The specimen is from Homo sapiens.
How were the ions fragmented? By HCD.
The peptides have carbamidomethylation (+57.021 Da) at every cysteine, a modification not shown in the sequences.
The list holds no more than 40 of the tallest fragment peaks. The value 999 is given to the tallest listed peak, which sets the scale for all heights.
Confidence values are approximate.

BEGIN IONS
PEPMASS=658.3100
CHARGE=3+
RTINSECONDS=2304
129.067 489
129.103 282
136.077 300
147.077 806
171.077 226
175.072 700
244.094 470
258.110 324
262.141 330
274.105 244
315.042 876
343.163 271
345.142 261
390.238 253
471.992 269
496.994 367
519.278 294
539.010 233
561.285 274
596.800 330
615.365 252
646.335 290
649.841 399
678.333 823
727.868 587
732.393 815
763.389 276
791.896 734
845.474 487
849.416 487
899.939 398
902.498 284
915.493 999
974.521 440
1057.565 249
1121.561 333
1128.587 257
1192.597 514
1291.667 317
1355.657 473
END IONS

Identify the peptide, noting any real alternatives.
{"SSTDGAVYAM(+15.99)EINVEKDK": 0.99}

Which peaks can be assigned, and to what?
y2 262.14, y3 390.24, y4 519.28, y6 732.39, y7 845.47, y8 974.52, y9 1121.56, y9(2+) 561.29, y10 1192.60, y10(2+) 596.80, y11 1355.66, y11(2+) 678.33, y12(2+) 727.87, y13(2+) 763.39, y14(2+) 791.90, y15(2+) 849.42, y16(2+) 899.94, b2 175.07, y1-H2O 129.10, y9-CH4SO 1057.57, y11-CH4SO 1291.67, y11-CH4SO(2+) 646.34, b3-H2O 258.11, a2 147.08, int GA 129.07, int DGA 244.09, int TDG 274.11, int NVE 343.16, int TDGA 345.14, imm(Y) 136.08